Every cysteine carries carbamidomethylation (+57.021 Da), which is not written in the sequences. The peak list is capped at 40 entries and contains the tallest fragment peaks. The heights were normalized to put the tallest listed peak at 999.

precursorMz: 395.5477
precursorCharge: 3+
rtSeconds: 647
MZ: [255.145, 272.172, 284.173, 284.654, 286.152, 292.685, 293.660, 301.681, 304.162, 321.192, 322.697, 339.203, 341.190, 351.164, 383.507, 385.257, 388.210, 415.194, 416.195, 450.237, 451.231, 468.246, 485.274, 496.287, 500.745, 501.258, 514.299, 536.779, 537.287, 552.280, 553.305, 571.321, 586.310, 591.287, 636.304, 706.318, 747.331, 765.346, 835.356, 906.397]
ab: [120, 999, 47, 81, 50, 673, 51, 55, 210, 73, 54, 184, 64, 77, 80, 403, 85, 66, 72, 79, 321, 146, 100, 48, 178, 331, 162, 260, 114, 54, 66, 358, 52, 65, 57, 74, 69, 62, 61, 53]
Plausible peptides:
#1 EKVEQGEIPR (confidence 90%)
Modified residues: none
Calculated monoisotopic mass: 1183.6197 Da
Mass error: +1.3 ppm
Matched intensity: 43%
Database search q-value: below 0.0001
Source protein: DEAD-box ATP-dependent RNA helicase RhpA (deaD, Q1D5I0)
Protein positions: 253-262
Observed mass: 1183.621 Da
Order not shown by the fragments: E1-Q5, P9-R10
Annotation: 272.17 -> y2+, 385.26 -> y3+, 514.30 -> y4+, 571.32 -> y5+, 255.15 -> y2-NH3+, 496.29 -> y4-H2O+, 553.31 -> y5-H2O+, 341.19 -> y6-H2O++, 339.20 -> b3-H2O+, 468.25 -> b4-H2O+, 485.27 -> int(KVEQ)

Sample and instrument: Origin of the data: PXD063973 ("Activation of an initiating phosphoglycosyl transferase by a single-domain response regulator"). Sample origin: Myxococcus xanthus DK 1622. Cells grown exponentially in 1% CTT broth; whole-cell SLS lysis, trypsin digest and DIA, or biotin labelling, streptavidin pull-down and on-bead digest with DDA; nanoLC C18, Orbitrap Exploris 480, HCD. Conditions of this sample: strain: DK1622 background; material: cells. Digestion: trypsin. Instrument = Orbitrap Exploris 480; fragmentation = HCD.